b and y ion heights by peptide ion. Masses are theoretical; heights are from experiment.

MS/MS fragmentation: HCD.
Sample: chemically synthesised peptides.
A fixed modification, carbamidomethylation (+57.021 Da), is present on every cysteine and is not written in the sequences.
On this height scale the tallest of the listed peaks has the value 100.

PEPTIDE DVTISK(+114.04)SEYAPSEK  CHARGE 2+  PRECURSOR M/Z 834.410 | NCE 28
147.113 6 y1
215.103 23 b2
276.155 6 y2
316.150 48 b3
363.187 7 y3
429.234 7 b4
460.240 95 y4
516.266 4 b5
531.277 32 y5
576.780 6 y9(2+)
620.296 30 y10(2+)
676.838 18 y11(2+)
694.341 20 y6
727.362 28 y12(2+)
758.404 5 b6
776.896 3 y13(2+)
823.383 19 y7
845.436 3 b7
910.415 68 y8
974.479 3 b8
1137.542 4 b9
1152.553 29 y9
1208.579 9 b10
1239.585 100 y10
1352.669 16 y11
1453.717 10 y12

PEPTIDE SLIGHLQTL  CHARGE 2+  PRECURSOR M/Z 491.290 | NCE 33
132.102 51 y1
201.123 100 b2
233.150 78 y2
314.207 4 b3
361.208 9 y3
474.292 4 y4
508.288 29 b5
611.351 16 y5
621.372 35 b6
668.373 39 y6
749.430 49 b7
781.457 91 y7
850.478 16 b8
894.541 4 y8

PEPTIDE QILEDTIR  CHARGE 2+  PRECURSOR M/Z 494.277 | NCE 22
175.119 10 y1
242.150 27 b2
288.203 5 y2
355.234 4 b3
373.706 61 y6(2+)
389.251 21 y3
504.278 66 y4
633.320 84 y5
746.404 100 y6
859.488 5 y7

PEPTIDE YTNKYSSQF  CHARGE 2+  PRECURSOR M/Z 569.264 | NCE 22
166.086 77 y1
265.118 71 b2
294.145 19 y2
379.161 6 b3
381.177 14 y3
422.695 8 b7(2+)
437.209 1 y7(2+)
468.209 9 y4
486.725 71 b8(2+)
487.733 8 y8(2+)
507.256 18 b4
631.272 14 y5
670.320 17 b5
757.352 29 b6
759.367 12 y6
844.384 34 b7
873.410 100 y7
972.442 71 b8
974.458 33 y8

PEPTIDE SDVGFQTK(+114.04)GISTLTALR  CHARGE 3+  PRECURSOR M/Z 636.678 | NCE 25
175.119 5 y1
203.066 23 b2
302.135 14 b3
359.156 8 b4
359.240 13 y3
381.229 5 y7(2+)
460.288 65 y4
466.282 6 y9(2+)
489.238 4 b8(2+)
506.225 10 b5
517.749 6 b9(2+)
573.372 32 y5
574.291 8 b10(2+)
587.351 9 y10(2+)
634.283 10 b6
637.875 24 y11(2+)
674.420 42 y6
701.904 11 y12(2+)
735.331 10 b7
761.452 100 y7
775.438 17 y13(2+)
803.949 58 y14(2+)
853.483 28 y15(2+)
874.536 5 y8
931.557 37 y9
977.469 8 b8
1034.490 24 b9
1147.574 10 b10
1234.606 4 b11

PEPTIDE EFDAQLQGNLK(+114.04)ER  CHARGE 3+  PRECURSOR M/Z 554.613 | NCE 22
175.119 4 y1
273.653 5 y3(2+)
277.118 7 b2
304.162 10 y2
330.195 7 y4(2+)
387.217 4 y5(2+)
415.728 33 y6(2+)
479.757 34 y7(2+)
536.299 100 y8(2+)
546.299 14 y3
591.241 4 b5
600.328 47 y9(2+)
635.847 40 y10(2+)
659.383 6 y4
693.360 65 y11(2+)
704.325 3 b6
766.894 6 y12(2+)
773.426 7 y5
830.448 31 y6
958.506 11 y7
1071.591 4 y8

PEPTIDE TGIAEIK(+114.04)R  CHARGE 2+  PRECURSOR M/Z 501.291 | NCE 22
159.076 7 b2
175.119 7 y1
272.160 35 b3
343.198 11 b4
365.714 5 y5(2+)
417.257 13 y2
422.256 29 y6(2+)
450.767 8 y7(2+)
472.240 13 b5
530.341 22 y3
585.324 5 b6
659.383 39 y4
730.421 100 y5
827.462 6 b7
843.505 7 y6
900.526 3 y7